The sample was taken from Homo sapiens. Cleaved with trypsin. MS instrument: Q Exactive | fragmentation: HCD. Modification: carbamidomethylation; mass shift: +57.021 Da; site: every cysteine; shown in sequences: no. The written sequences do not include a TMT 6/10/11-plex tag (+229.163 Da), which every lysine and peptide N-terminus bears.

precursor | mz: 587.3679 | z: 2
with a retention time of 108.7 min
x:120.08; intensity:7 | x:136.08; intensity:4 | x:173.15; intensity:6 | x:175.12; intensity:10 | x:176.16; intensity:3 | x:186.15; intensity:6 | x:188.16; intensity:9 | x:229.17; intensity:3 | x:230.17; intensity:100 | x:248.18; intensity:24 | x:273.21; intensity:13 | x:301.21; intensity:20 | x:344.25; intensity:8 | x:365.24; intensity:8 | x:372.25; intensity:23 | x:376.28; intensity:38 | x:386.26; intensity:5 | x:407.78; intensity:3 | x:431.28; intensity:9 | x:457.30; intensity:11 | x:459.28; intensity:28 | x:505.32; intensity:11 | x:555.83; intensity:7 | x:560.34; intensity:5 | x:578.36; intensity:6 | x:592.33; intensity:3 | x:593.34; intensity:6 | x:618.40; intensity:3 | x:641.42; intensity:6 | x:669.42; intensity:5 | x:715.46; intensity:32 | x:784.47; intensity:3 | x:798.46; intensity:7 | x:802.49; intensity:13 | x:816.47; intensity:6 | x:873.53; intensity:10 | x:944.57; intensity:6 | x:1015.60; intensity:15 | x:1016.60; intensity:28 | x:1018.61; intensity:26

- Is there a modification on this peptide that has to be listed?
  Nope.

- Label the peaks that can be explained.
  [(230.17, "tag ion"), (376.28, "y1"), (715.46, "y4"), (459.28, "b3"), (372.25, "b2"), (301.21, "b1"), (802.49, "y5"), (273.21, "a1"), (505.32, "y2"), (873.53, "y6"), (431.28, "a3"), (344.25, "a2"), (798.46, "b6"), (641.42, "a5"), (578.36, "precursor-H2O^2"), (669.42, "b5"), (618.40, "y3")]

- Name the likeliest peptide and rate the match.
  AASPLEK, secure, 99%

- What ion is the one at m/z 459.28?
  The signal at m/z 459.28 corresponds to b3, namely the first 3 residues (AAS), charge 1+.

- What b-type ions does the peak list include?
  b1, b2, b3, b5 and b6.

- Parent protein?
  Alcohol dehydrogenase 1A (ADH1A, P07327), residues 163 to 169 (shared; other genes: 2).

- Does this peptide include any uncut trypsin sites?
  None.